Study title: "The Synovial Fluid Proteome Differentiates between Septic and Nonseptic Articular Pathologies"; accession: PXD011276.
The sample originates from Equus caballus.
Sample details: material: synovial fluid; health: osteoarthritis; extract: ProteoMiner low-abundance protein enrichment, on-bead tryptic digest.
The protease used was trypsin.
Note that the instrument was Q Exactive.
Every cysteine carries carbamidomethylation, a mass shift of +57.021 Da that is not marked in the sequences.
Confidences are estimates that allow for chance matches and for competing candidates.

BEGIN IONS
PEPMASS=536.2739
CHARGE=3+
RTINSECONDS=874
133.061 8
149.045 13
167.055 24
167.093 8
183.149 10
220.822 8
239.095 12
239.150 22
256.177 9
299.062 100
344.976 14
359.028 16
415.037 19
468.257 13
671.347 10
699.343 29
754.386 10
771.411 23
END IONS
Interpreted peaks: 133.061 (y1 +N), 771.411 (y7), 256.177 (b2 +VR), 468.257 (b4 +PD), 699.343 (b7 +SSG), 239.150 (b2-NH3), 671.347 (a7)
Leading candidate: VRPDSSGHGNTRPIN
Match probability: 0.90
PTMs: none; Chemical formula: C65H107N25O23; Precursor mass error: +1.7 ppm; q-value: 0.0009; Peptide ends: one end was not made by the enzyme